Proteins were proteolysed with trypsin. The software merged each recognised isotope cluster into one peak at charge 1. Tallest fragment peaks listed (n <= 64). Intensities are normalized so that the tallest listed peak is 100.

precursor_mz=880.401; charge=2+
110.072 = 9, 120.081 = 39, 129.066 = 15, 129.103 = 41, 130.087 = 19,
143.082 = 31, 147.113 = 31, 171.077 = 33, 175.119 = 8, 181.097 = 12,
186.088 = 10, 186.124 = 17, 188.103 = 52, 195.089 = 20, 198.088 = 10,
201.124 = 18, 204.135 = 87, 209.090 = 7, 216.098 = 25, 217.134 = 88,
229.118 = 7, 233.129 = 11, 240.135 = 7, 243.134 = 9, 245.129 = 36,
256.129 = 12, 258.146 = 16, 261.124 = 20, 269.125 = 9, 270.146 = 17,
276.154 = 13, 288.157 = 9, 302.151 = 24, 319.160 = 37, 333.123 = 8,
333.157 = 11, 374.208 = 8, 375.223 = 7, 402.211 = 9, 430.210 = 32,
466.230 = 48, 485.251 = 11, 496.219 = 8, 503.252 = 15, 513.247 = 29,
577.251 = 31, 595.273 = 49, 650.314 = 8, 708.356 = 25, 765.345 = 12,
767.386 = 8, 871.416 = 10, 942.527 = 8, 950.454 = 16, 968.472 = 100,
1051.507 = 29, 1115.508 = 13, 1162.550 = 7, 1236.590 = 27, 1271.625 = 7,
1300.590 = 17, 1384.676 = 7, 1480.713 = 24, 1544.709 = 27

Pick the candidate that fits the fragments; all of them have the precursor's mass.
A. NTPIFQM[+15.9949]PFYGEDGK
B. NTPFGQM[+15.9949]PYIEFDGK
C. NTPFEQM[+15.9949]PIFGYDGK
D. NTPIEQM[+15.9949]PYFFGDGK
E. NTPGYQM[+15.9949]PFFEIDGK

Answer: B
The b and y ion matches total 5 for A, 12 for B, 6 for C, 5 for D and 6 for E.

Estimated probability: 0.99
Assigned peaks:
| m/z | ion |
|---|---|
| 120.081 | Imm-F |
| 129.103 | y1-18 |
| 130.087 | y1-17 |
| 147.113 | y1 |
| 186.088 | internal-GQ |
| 186.124 | y2-18 |
| 188.103 | a2 |
| 198.088 | b2-18 |
| 204.135 | y2 |
| 216.098 | b2 |
| 217.134 | internal-PF-28 |
| 233.129 | internal-PY-28 |
| 243.134 | internal-IE |
| 245.129 | internal-PF |
| 261.124 | internal-PY |
| 302.151 | internal-PFG |
| 319.160 | y3 |
| 333.123 | internal-GQM[+15.9949] |
| 333.157 | internal-FGQ |
| 374.208 | internal-PYI |
| 430.210 | internal-PFGQ |
| 466.230 | y4 |
| 503.252 | internal-PYIE |
| 595.273 | y5 |
| 650.314 | internal-PYIEF |
| 708.356 | y6 |
| 765.345 | internal-PYIEFD |
| 871.416 | y7 |
| 950.454 | y8-18 |
| 968.472 | y8 |
| 1051.507 | y9-64 |
| 1115.508 | y9 |
| 1236.590 | y11-64 |
| 1300.590 | y11 |
| 1480.713 | y13-64 |
| 1544.709 | y13 |